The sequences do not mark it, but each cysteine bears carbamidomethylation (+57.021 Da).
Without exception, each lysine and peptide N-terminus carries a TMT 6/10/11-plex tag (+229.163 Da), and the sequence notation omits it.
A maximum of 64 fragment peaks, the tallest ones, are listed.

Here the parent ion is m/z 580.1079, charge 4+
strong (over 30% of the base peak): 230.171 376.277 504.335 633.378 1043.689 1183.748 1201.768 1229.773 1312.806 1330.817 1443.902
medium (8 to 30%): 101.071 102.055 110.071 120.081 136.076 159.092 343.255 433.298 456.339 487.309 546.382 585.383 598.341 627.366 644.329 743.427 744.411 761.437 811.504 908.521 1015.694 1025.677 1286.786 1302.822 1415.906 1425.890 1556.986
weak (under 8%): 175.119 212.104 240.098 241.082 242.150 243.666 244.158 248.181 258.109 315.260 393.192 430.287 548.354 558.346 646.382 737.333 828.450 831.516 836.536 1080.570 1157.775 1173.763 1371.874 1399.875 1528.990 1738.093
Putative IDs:
- LLETKWTLLQEQK - 99%
Modified residues: only the fixed ones
Error: -0.0 ppm
Cleavages seen: 11 of 12
Protein match: Keratin, type II cytoskeletal 7 (KRT7, P08729)
Position in protein: 118-130
Observed mass: 2316.402 Da
What each peak is: 376.277 [y1], 504.335 [y2], 633.378 [y3], 761.437 [y4], 343.255 [b1], 456.339 [b2], 585.383 [b3], 1043.689 [b5], 1229.773 [b6], 1330.817 [b7], 1443.902 [b8], 1556.986 [b9], 487.309 [y2-NH3], 244.158 [y2-NH3^2], 743.427 [y4-H2O], 744.411 [y4-NH3], 1025.677 [b5-H2O], 1312.806 [b7-H2O], 1425.890 [b8-H2O], 315.260 [a1], 1015.694 [a5], 1201.768 [a6], 1302.822 [a7], 1415.906 [a8], 1528.990 [a9], 240.098 [internal-QE-H2O], 242.150 [internal-LQ], 258.109 [internal-QE], 101.071 [imm(Q)], 102.055 [imm(E)], 159.092 [imm(W)], 230.171 [cleaved tag]

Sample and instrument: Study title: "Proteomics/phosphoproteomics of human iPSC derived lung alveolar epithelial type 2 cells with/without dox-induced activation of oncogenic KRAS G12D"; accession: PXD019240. The sample material stems from Homo sapiens. Proteolysis: trypsin. Spectra from Q Exactive HF-X. Fragments with a clear isotope pattern were recalculated as singly charged ions.